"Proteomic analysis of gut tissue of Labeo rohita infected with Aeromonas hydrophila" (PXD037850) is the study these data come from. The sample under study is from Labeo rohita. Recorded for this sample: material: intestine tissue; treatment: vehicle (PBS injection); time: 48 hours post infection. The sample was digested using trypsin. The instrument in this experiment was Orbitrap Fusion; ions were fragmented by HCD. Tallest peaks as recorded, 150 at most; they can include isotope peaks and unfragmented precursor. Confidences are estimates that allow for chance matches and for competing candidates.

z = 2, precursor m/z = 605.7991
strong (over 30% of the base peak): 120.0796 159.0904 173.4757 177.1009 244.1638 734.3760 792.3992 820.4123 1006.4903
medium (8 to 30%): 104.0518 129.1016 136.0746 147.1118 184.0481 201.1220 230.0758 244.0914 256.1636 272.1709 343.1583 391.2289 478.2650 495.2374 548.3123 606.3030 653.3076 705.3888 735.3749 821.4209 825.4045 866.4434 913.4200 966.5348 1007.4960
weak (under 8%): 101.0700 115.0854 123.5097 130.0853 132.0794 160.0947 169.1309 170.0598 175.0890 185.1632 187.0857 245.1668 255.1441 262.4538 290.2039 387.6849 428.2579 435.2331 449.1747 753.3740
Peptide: GFWDNISFPK
How sure: 99%
Modified residues: none
Chemical formula: C59H79N13O15
Precursor error: +1.5 ppm
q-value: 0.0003
Precursor neutral mass: 1209.584 Da
Stretches of unproven order: G1-F2, N5-I6
Ions assigned: 120.0796 (imm F), 129.1016 (y1-18), 130.0853 (y1-17), 147.1118 (y1), 159.0904 (imm W), 160.0947 (imm W isotope), 177.1009 (a2), 187.0857 (b2-18), 201.1220 (internal-IS), 230.0758 (internal-DN), 244.1638 (y2), 245.1668 (y2 isotope), 343.1583 (internal-DNI), 391.2289 (y3), 478.2650 (y4), 495.2374 (y8-17^2+), 705.3888 (y6), 820.4123 (y7), 821.4209 (y7 isotope), 1006.4903 (y8), 1007.4960 (y8 isotope)